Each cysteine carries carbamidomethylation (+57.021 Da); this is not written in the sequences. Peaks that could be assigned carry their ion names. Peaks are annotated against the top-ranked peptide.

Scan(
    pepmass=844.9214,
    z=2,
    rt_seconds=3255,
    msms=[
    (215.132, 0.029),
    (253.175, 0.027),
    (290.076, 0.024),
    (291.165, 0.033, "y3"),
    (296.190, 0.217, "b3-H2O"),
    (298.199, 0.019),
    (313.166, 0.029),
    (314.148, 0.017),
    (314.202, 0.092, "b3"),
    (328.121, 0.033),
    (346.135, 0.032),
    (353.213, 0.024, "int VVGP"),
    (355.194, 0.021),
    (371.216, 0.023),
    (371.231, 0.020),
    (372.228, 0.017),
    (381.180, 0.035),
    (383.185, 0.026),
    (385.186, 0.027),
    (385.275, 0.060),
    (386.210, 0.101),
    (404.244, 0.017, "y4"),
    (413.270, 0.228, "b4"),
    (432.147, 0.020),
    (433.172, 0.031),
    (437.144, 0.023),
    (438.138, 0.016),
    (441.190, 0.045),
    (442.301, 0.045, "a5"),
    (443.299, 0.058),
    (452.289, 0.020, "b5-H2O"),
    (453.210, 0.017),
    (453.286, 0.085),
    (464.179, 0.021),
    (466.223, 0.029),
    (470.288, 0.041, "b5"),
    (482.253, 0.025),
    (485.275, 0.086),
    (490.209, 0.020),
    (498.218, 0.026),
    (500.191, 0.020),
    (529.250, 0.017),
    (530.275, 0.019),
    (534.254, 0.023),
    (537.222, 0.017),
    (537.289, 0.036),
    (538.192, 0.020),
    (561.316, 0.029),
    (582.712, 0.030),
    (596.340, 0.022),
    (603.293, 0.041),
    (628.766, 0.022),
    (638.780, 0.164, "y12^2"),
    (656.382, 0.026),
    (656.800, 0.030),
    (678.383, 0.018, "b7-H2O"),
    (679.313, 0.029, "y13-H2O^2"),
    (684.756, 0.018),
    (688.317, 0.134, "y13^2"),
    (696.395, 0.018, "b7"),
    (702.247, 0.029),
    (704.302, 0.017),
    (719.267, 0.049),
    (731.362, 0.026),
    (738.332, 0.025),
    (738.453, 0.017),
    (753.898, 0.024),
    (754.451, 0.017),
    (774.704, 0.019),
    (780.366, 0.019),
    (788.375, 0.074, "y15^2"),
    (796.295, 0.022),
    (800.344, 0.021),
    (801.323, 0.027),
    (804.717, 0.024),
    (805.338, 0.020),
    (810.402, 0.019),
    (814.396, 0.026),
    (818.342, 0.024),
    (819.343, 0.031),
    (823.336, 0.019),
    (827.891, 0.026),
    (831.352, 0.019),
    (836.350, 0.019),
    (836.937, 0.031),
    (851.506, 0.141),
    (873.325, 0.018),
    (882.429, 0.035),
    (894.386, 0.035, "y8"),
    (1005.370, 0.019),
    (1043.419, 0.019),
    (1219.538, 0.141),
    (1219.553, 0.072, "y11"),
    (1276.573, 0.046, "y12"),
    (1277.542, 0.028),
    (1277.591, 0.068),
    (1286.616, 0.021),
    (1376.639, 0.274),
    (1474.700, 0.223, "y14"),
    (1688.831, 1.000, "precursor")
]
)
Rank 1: ITVVGPEVDDMELGSK (high, 98%)
Modifications: none | Formula: C72H121N17O27S | Calculated monoisotopic mass: 1687.8339 Da | Precursor mass error: -3.3 ppm | Bond coverage: 9 of 15 | Measured neutral mass: 1687.828 Da | Stretches of unproven order: P6-E7, D9-E12, G14-K16
Probable second peptide in the scan: ECFVNSVPVAVVPNR/2 at m/z 843.93, with b2 = 290.08 | y3 = 386.21 | b3 = 437.14 | y7 = 754.45 | b7 = 836.35 | y8 = 851.51

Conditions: Peptides were produced with trypsin as the protease.